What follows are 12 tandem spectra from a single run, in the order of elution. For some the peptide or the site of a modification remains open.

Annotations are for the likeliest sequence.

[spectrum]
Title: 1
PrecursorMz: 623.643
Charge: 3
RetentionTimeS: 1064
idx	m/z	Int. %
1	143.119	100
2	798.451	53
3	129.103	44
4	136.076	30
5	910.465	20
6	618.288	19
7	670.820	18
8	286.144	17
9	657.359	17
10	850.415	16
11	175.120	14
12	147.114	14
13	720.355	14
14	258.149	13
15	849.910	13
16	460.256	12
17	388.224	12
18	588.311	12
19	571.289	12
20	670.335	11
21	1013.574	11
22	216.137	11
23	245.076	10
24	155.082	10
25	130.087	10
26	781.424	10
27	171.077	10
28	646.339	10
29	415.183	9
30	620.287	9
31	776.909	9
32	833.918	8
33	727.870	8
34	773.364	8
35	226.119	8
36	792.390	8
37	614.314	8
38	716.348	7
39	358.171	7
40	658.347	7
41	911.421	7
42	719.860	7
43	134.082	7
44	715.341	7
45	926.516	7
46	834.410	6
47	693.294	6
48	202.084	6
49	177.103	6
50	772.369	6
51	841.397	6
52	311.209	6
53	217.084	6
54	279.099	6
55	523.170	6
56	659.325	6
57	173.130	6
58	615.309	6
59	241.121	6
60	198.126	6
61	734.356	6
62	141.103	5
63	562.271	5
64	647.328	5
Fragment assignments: y1 +K = 147.114 | y4 +GQQ = 460.256 | y5 +Q = 588.311 | y7 +PI = 798.451 | y9 +SK = 1013.574 | y11²⁺ +DY = 646.339 | y12²⁺ +Y = 727.870 | y13²⁺ +E = 792.390 | y14²⁺ +D = 849.910 | b2 +(+57.02)-ID = 286.144 | b3 +E = 415.183 | y1-H2O = 129.103 | y1-NH3 = 130.087 | y5-NH3 = 571.289 | y7-NH3 = 781.424 | y14-NH3²⁺ = 841.397 | a1 = 143.119 | a2 = 258.149 | int. SK-H2O = 198.126 | int. SK = 216.137 | int. DE-CO = 217.084 | int. DE = 245.076 | int. YD = 279.099 | int. DEYD = 523.170 | immonium Y = 136.076 | y14²⁺ M+1 = 850.415
Peptide call: (+57.02)-IDEYDYSKPIQGQQK
Probability: 85%
Close rivals: nothing close
Modifications: carbamidomethylation on the N-terminus
Calculated monoisotopic mass: 1867.8952 Da
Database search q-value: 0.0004
Order not shown by the fragments: D5-Y6, S7-K8, P9-I10, G12-Q14

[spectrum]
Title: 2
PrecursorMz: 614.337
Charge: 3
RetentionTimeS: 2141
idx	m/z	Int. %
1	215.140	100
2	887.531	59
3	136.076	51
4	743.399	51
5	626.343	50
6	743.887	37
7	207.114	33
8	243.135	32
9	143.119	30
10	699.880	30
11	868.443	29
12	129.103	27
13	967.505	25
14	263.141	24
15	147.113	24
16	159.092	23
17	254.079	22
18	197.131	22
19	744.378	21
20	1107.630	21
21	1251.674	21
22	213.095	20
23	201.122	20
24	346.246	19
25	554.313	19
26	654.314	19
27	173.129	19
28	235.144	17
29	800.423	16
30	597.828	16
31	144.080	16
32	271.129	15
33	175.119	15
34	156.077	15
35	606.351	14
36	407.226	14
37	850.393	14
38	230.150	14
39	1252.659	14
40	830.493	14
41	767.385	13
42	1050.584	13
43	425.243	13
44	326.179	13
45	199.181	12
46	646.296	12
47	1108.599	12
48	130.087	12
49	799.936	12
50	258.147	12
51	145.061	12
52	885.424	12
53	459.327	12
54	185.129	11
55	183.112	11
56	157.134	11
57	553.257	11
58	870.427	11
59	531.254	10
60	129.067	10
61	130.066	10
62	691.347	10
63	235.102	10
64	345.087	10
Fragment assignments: y1 +K = 147.113 | y3 +GK(+14.02) = 346.246 | y4 +L = 459.327 | y8 = 830.493 | y9 +G = 887.531 | y10 +Y = 1050.584 | y11 +G = 1107.630 | y11²⁺ = 554.313 | y12²⁺ +S = 597.828 | y13 +G = 1251.674 | y13²⁺ = 626.343 | y14²⁺ +F = 699.880 | y15²⁺ +S = 743.399 | y16²⁺ +I = 799.936 | b2 +EI = 243.135 | y1-H2O = 129.103 | y1-NH3 = 130.087 | y14-NH3²⁺ = 691.347 | b4-H2O = 425.243 | a2 = 215.140 | int. GS = 145.061 | int. IS-CO = 173.129 | int. IS-H2O = 183.112 | int. IS = 201.122 | immonium Y = 136.076
Peptide call: EIISFGSGYGGNSLLGK(+14.02)K
Probability: 90%
Close rivals: nothing close
Modifications: methylation on K17
Calculated monoisotopic mass: 1839.9731 Da
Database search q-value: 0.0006
Order not shown by the fragments: E1-I2, G11-L14, G16-K17

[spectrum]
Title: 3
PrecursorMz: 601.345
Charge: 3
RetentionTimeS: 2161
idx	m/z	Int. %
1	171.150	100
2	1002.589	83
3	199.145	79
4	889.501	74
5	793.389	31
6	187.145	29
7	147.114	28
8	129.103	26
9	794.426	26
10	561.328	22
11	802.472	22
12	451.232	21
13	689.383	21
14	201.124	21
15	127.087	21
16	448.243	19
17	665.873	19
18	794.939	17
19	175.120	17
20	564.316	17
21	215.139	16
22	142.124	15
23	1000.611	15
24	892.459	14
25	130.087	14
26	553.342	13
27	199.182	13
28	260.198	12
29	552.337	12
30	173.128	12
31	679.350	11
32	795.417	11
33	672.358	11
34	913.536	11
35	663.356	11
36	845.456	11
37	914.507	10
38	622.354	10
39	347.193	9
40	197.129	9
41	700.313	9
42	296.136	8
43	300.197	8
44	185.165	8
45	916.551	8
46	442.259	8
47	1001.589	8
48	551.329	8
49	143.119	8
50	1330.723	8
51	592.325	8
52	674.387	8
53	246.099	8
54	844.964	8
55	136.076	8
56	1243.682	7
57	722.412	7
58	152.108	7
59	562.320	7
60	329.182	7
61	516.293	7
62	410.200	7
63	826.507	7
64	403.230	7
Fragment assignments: y1 +K = 147.114 | y2 +L = 260.198 | y3²⁺ +I = 187.145 | y9 = 1000.611 | y11 +GW = 1243.682 | y11²⁺ = 622.354 | y12 +S = 1330.723 | y12²⁺ = 665.873 | y13²⁺ +L = 722.412 | y15²⁺ +GS = 794.426 | y16²⁺ +T = 844.964 | b2 +LT = 215.139 | y1-H2O = 129.103 | y1-NH3 = 130.087 | b2-H2O = 197.129
Peptide call: LTGSLSGWSSPK(+14.02)DVILK
Probability: 65%
Close rivals: LTGSLSGWSSPKD(+14.02)VILK (20%)

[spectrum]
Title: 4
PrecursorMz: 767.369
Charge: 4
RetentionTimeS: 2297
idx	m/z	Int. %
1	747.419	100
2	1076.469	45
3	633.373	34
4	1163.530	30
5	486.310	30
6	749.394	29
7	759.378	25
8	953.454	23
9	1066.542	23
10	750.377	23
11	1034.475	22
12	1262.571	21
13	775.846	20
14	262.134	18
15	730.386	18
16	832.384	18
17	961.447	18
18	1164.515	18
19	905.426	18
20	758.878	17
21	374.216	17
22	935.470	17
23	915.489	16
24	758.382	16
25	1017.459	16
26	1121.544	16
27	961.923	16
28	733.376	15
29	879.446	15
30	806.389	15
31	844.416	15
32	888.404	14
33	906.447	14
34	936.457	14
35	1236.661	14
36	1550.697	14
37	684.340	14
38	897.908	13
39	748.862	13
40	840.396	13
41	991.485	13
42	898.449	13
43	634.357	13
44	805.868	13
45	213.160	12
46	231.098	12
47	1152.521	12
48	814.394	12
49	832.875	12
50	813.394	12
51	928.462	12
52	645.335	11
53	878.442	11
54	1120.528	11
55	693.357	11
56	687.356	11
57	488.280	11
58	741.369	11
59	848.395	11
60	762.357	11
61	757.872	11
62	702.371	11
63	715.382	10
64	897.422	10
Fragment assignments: y6 = 733.376 | y7 +D = 848.395 | y8 +G = 905.426 | y9 +E = 1034.475 | y11 +VE = 1262.571 | y13²⁺ +C(+57.02)Q = 775.846 | y14²⁺ +L = 832.384 | y18²⁺ = 1076.469 | b4 = 486.310 | b5 +F = 633.373 | b6 +N = 747.419 | b6²⁺ = 374.216 | b13²⁺ = 758.878 | y8-NH3 = 888.404 | b6-NH3 = 730.386 | b13-NH3²⁺ = 750.377 | b13²⁺ M+1 = 759.378
Peptide call: K(+14.02)FPVFNPATEEELC(+57.02)QVEEGDKEDVDK
Probability: 35%
Close rivals: nothing close

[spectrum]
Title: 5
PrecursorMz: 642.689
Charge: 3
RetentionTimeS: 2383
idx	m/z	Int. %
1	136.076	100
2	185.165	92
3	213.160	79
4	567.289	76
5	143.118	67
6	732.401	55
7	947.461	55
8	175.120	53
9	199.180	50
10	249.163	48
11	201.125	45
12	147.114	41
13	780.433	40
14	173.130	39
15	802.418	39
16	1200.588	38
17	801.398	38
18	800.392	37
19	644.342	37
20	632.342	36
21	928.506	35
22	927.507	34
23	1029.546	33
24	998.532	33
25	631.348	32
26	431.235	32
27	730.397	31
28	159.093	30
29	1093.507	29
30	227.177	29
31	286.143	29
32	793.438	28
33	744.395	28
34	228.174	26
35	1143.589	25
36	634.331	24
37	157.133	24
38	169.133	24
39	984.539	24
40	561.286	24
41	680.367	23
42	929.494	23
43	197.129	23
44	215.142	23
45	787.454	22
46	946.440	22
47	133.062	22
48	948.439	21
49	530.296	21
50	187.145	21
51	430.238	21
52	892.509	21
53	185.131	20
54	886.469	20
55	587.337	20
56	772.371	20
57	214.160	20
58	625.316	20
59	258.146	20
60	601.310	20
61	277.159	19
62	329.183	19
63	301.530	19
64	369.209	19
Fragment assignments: y1 +K = 147.114 | y7 = 800.392 | y8 +F = 947.461 | y10 +PV = 1143.589 | b2 +VI = 213.160 | a2 = 185.165 | y7 M+1 = 801.398
Peptide call: VIIISAEGPVFSSGH(+57.02)DLK
Probability: 35%
Close rivals: nothing close

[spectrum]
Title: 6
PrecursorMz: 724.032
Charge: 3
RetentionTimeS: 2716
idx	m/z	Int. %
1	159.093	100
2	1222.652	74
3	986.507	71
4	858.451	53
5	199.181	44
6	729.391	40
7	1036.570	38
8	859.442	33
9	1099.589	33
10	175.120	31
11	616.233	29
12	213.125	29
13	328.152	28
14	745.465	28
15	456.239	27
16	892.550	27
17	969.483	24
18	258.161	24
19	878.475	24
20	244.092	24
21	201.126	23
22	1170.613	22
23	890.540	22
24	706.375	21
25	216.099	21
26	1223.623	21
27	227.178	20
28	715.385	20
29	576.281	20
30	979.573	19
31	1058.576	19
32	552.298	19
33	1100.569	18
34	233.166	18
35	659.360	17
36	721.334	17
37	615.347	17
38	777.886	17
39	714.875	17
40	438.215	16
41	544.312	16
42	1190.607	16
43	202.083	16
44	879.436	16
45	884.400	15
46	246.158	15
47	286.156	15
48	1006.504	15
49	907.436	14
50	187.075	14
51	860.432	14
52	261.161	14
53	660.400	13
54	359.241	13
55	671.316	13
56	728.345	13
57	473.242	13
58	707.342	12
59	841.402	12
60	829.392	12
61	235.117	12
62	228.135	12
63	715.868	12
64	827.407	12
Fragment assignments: y1 +R = 175.120 | y2 +A = 246.158 | y3 +L = 359.241 | y5 +NA = 544.312 | y6 +A = 615.347 | y7 +N = 729.391 | y8 +E = 858.451 | y9 +Q = 986.507 | y10 +I = 1099.589 | y11 +A = 1170.613 | b2 +(+27.99)-IA = 213.125 | b3 +D = 328.152 | b5 +QC(+57.02) = 616.233 | y8-NH3 = 841.402 | y9-NH3 = 969.483
Peptide call: (+27.99)-IADQC(+57.02)PSSLAIQENANALAR
Probability: 85%
Close rivals: nothing close
Modifications: formylation on the N-terminus and carbamidomethylation on C5
Calculated monoisotopic mass: 2169.0484 Da
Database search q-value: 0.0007
Order not shown by the fragments: I1-A2, Q4-C5, P6-L9, N16-A17

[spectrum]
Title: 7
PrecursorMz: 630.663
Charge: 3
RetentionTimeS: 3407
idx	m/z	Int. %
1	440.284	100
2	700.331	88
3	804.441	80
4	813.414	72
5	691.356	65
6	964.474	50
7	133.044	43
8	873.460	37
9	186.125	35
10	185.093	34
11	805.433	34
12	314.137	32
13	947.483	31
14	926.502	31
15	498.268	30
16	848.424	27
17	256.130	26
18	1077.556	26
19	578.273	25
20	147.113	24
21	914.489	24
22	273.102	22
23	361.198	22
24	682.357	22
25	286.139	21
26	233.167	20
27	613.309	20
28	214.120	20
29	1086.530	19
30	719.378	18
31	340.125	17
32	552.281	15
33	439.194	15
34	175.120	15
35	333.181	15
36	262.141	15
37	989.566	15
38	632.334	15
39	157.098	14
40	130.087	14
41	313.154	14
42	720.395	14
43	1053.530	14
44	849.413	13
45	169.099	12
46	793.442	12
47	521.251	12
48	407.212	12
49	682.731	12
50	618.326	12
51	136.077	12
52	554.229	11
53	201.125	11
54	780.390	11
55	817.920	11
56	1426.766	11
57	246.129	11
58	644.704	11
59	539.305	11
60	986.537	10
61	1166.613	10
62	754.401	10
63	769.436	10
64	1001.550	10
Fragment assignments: y1 +K = 147.113 | y2 +D = 262.141 | y4 +HV = 498.268 | y6 +SD = 700.331 | y7 +L = 813.414 | y7²⁺ = 407.212 | y8 +L = 926.502 | y9 +C(+57.02) = 1086.530 | y15²⁺ = 817.920 | b2 +(+27.99)-GV = 185.093 | b3 +A = 256.130 | b4 +G = 313.154 | b6 +AH = 521.251 | b7 +G = 578.273 | b8 +L = 691.356 | b9 +L = 804.441 | b10 +C(+57.02) = 964.474 | b11 +L = 1077.556 | y1-NH3 = 130.087 | a2 = 157.098 | int. LS = 201.125 | int. SDH = 340.125 | int. SDHV = 439.194 | immonium C(cam) = 133.044
Peptide call: (+27.99)-GVAGAHGLLC(+57.02)LLSDHVDK
Probability: 90%
Close rivals: nothing close
Modifications: formylation on the N-terminus and carbamidomethylation on C10
Calculated monoisotopic mass: 1888.9465 Da
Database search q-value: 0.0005
Order not shown by the fragments: G1-V2, A5-H6, S13-D14, H15-V16

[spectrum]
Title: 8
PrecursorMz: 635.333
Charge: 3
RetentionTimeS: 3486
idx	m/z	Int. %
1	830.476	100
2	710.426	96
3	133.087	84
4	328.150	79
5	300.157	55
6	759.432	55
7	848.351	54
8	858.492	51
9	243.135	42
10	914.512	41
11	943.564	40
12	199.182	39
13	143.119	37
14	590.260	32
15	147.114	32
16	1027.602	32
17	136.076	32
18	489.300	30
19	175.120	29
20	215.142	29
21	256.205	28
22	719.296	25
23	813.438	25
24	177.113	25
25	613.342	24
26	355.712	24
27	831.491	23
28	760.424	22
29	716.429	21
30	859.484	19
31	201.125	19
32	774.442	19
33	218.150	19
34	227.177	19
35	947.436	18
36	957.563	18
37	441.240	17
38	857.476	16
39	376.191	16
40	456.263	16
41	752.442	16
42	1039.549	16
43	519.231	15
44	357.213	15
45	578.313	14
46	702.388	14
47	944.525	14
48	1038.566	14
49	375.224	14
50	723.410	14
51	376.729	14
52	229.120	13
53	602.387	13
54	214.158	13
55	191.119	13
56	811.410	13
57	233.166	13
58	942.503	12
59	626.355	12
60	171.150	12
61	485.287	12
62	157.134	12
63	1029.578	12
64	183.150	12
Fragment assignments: y1 +K = 147.114 | y3 +EV = 375.224 | y7 = 759.432 | y8 +V = 858.492 | y9 +V = 957.563 | b4 = 519.231 | b5 +A = 590.260 | b6 +E = 719.296 | b7 +E = 848.351 | y3-H2O = 357.213
Peptide call: (+57.02)-M(+15.99)SINAEEVVVGDLVEVK
Probability: 70%
Close rivals: nothing close

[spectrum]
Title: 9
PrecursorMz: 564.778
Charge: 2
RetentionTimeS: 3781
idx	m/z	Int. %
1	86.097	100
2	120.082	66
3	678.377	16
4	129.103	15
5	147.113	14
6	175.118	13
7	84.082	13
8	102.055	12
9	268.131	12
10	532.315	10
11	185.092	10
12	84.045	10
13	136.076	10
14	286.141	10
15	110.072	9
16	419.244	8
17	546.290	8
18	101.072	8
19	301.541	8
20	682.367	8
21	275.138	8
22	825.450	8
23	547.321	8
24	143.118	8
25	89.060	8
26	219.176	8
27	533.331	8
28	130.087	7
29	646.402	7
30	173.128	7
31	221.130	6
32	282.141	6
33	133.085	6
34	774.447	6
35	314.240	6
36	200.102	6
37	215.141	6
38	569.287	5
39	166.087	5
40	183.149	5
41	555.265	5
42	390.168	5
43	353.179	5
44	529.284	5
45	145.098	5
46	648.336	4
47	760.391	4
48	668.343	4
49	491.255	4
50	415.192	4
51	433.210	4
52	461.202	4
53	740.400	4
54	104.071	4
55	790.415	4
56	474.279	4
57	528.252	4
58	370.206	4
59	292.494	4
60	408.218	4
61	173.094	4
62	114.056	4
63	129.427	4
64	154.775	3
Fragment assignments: y1 +K = 147.113 | y3 +NF = 408.218 | y4 +M(+15.99) = 555.265 | y5 +I = 668.343 | b2 +(+27.99)-VF = 275.138 | b3 +D = 390.168 | b4 +A = 461.202 | y1-H2O = 129.103 | y1-NH3 = 130.087 | a4 = 433.210 | immonium K-NH3 = 84.082 | immonium L/I = 86.097 | immonium F = 120.082
Peptide call: (+27.99)-VFDAIM(+15.99)NFK
Probability: 75%
Close rivals: nothing close

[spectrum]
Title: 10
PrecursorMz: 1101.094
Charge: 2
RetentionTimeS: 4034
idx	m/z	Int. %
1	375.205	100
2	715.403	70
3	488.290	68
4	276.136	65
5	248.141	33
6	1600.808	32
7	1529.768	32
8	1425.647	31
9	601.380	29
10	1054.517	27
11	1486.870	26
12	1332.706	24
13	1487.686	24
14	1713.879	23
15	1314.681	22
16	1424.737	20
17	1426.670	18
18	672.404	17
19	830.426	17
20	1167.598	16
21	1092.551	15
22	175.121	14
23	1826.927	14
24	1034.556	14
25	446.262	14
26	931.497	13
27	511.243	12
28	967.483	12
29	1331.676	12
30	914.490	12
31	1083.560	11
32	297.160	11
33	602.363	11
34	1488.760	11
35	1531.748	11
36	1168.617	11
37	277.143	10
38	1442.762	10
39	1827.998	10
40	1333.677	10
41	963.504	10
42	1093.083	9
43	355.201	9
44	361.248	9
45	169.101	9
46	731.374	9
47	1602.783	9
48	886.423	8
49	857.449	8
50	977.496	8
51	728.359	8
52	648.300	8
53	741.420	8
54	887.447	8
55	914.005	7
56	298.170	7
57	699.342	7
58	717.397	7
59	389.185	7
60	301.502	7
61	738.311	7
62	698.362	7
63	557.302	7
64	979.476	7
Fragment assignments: y3 +LTK = 361.248 | y6 +PEQ = 715.403 | y7 +D = 830.426 | y8 +H = 967.483 | y9 +S = 1054.517 | y10 +L = 1167.598 | y11 +F = 1314.681 | y12 +Q = 1442.762 | y13 +S = 1529.768 | y14 +A = 1600.808 | y15 +L = 1713.879 | y15²⁺ = 857.449 | y16²⁺ +I = 914.005 | y17²⁺ +V = 963.504 | b2 +(+57.02)-AF = 276.136 | b3 +V = 375.205 | b4 +I = 488.290 | b5 +L = 601.380 | b6 +A = 672.404 | b9 +SQF = 1034.556 | b17²⁺ = 977.496 | y6-NH3 = 698.362 | y12-H2O = 1424.737 | b7-H2O = 741.420 | a2 = 248.141 | parent-NH3²⁺ = 1092.551
Peptide call: (+57.02)-AFVILASQFLSHDPEQLTK
Probability: 75%
Close rivals: nothing close

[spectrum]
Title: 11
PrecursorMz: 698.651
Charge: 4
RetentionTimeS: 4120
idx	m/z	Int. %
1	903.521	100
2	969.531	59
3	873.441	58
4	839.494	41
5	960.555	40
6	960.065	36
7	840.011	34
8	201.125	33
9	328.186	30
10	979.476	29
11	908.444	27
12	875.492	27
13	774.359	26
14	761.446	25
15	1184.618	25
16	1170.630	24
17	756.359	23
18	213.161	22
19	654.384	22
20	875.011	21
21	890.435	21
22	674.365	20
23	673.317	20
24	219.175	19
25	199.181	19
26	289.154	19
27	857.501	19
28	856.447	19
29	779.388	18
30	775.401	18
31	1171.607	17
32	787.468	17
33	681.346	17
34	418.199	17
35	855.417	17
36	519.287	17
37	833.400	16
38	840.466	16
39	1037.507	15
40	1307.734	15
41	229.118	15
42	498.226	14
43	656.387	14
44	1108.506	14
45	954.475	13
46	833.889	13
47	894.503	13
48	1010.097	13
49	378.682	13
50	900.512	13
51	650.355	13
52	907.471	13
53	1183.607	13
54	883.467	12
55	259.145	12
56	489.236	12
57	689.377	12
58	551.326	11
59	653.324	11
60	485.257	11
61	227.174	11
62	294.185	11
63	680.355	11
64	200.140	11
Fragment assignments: y12²⁺ = 654.384 | y14²⁺ +TL = 761.446 | y16²⁺ +GV = 839.494 | y17²⁺ +A = 875.011 | y18²⁺ +G = 903.521 | y19²⁺ +I = 960.065 | b6 = 673.317 | b7 +T = 774.359 | b7-H2O²⁺ = 378.682 | b8-H2O = 855.417
Peptide call: SKDDQVTVIGAGVTLHEALAAAELLK(+14.02)K
Probability: 20%
Close rivals: SKDDQVTVIGAGVTLHE(+14.02)ALAAAELLKK (5%); SKDDQVTVIGAGVTLHEALAAAE(+14.02)LLKK (5%)

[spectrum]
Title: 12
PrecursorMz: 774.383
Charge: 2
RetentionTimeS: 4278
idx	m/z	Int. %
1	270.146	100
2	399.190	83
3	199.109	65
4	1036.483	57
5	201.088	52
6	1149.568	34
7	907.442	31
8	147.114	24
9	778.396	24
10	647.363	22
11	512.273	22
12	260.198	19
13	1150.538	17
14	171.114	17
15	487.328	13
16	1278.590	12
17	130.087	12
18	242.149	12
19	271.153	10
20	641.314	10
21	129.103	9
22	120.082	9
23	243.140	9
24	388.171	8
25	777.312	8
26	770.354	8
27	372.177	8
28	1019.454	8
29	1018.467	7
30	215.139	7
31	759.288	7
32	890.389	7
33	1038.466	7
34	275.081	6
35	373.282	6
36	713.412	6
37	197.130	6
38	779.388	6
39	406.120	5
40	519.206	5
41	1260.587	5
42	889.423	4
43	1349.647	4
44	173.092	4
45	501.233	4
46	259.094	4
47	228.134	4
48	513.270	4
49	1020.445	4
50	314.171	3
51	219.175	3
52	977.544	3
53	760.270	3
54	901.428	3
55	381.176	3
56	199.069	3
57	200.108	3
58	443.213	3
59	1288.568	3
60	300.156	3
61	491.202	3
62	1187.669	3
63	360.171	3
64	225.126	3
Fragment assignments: y1 +K = 147.114 | y2 +L = 260.198 | y3 +I = 373.282 | y4 +N = 487.328 | y5 +C(+57.02) = 647.363 | y6 +M = 778.396 | y7 +E = 907.442 | y8 +E = 1036.483 | y9 +I = 1149.568 | y11 +AE = 1349.647 | b2 +(+27.99)-AV = 199.109 | b3 +A = 270.146 | b4 +E = 399.190 | b5 +I = 512.273 | b6 +E = 641.314 | b7 +E = 770.354 | b11 = 1288.568 | y1-H2O = 129.103 | y1-NH3 = 130.087 | y7-H2O = 889.423 | y8-H2O = 1018.467 | y8-NH3 = 1019.454 | y10-H2O = 1260.587 | b4-H2O = 381.176 | a2 = 171.114 | a3 = 242.149 | int. AE-CO = 173.092 | int. AE = 201.088 | int. NI = 228.134 | int. EE = 259.094 | int. C(+57.02)N = 275.081 | int. VAE = 300.156 | int. AEI = 314.171 | int. EIE = 372.177 | int. MC(+57.02)N = 406.120 | int. AEIE = 443.213 | int. MC(+57.02)NI = 519.206
Peptide call: (+27.99)-AVAEIEEMC(+57.02)NILK
Probability: 90%
Close rivals: nothing close
Modifications: formylation on the N-terminus and carbamidomethylation on C9
Calculated monoisotopic mass: 1546.7371 Da
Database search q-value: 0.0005
Order not shown by the fragments: A1-V2

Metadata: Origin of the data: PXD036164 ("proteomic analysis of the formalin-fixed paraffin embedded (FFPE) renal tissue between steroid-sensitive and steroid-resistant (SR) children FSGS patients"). This sample is of Homo sapiens origin. Pediatric focal segmental glomerulosclerosis patients were compared by steroid response to find proteins and pathways linked to steroid resistance. Formalin-fixed paraffin-embedded renal biopsies from steroid-sensitive and steroid-resistant patients were profiled by label-free LC-MS/MS proteomics. The sample: material: kidney biopsy, formalin-fixed paraffin-embedded; clinical group: focal segmental glomerulosclerosis (children). Proteolysis: trypsin. Instrument and fragmentation method: Q Exactive HF, HCD.